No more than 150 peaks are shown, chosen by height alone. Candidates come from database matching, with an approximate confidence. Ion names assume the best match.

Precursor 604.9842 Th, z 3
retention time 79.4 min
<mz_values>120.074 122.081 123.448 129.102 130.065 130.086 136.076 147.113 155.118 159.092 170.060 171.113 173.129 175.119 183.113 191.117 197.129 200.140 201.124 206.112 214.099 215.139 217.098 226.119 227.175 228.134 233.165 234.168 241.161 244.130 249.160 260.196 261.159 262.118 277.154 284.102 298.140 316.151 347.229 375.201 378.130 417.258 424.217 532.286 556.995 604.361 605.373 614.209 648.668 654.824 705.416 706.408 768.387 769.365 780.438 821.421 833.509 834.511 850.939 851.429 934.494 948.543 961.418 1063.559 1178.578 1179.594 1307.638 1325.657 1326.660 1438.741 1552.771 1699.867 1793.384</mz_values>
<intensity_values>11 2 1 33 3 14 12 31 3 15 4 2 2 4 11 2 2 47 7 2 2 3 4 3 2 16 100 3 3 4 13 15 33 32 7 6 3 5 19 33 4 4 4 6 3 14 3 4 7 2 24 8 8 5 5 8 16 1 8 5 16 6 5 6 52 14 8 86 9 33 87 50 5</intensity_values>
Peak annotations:
| m/z | ion |
|---|---|
| 129.102 | y1-H2O |
| 130.086 | y1-NH3 |
| 147.113 | y1 |
| 173.129 | int. SI-CO |
| 183.113 | int. SI-H2O |
| 200.140 | int. NL-CO |
| 201.124 | int. SI |
| 228.134 | int. NL |
| 233.165 | a2 |
| 234.168 | a2 M+1 |
| 244.130 | int. DK |
| 260.196 | y2 |
| 261.159 | b2 |
| 262.118 | int. FN |
| 347.229 | y3 |
| 375.201 | b3 |
| 378.130 | int. FDD |
| 417.258 | y8++ |
| 532.286 | y10++ |
| 654.824 | y12-NH3++ |
| 705.416 | y7 |
| 833.509 | y8 |
| 834.511 | y8 M+1 |
| 948.543 | y9 |
| 1063.559 | y10 |
| 1178.578 | y11 |
| 1307.638 | y12-H2O |
| 1325.657 | y12 |
| 1326.660 | y12 M+1 |
| 1438.741 | y13 |
| 1552.771 | y14 |
| 1699.867 | y15 |
Assignment: IFNLFDDDKTGSISLK
Estimated confidence: 99%
Chemical formula: C82H129N19O27
Calculated monoisotopic mass: 1811.9305 Da
Error: +0.1 ppm
Intensity explained: 77%
Protein: Centrin-2 (PF3D7_1446600, Q8IL07)
Stretches of unproven order: T10-I13

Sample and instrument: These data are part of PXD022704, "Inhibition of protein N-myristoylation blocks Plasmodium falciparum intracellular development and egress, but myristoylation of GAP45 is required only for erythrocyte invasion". Sample species: Plasmodium falciparum 3D7. Recorded for this sample: strain: 3D7; material: schizont-stage parasites (saponin-lysed infected erythrocytes); treatment: vehicle (DMSO); time: 11 hours labelling, 34 to 45 hours post-invasion; medium: RPMI 1640 with Albumax II; extract: YnMyr-labelled proteins, neutravidin enriched. enzyme=trypsin. Analysis was carried out on Q Exactive.